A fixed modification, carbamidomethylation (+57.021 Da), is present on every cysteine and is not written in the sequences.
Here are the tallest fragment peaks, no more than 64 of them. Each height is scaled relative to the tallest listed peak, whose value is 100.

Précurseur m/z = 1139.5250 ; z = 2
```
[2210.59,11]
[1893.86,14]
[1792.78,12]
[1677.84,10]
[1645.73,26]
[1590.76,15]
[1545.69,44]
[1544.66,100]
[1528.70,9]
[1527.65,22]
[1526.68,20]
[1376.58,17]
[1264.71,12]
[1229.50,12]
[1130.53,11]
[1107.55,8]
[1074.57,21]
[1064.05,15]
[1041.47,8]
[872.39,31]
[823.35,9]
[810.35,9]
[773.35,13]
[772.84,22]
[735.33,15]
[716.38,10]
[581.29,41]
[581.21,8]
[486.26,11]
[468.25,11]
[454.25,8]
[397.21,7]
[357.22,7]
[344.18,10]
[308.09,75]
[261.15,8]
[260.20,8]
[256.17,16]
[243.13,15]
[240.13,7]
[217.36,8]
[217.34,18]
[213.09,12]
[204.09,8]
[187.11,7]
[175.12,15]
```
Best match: AALETFTPAFNQDHGSSNENK (secure, 99%)
Chemical formula: C97H144N28O36; Matched intensity: 49%; Backbone bonds with an ion: 10 of 20; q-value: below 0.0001; Protein match: U5 small nuclear ribonucleoprotein TSSC4 (tssc4, Q0P4A6); Protein positions: 191-211
Annotated peaks:
mz,ion
261.15,y2
735.33,y7
872.39,y8
1229.50,y11
1376.58,y12
1544.66,y14
772.84,y14++
1645.73,y15
823.35,y15++
1792.78,y16
1893.86,y17
256.17,b3
486.26,b5
1527.65,y14-NH3
468.25,b5-H2O
716.38,b7-H2O
1526.68,b14-NH3
1130.53,p-H2O++
243.13,internal LE
344.18,internal LET

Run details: Sample from Danio rerio. Recorded for this sample: material: whole brain homogenate. Digestion: trypsin. Instrument | Q Exactive.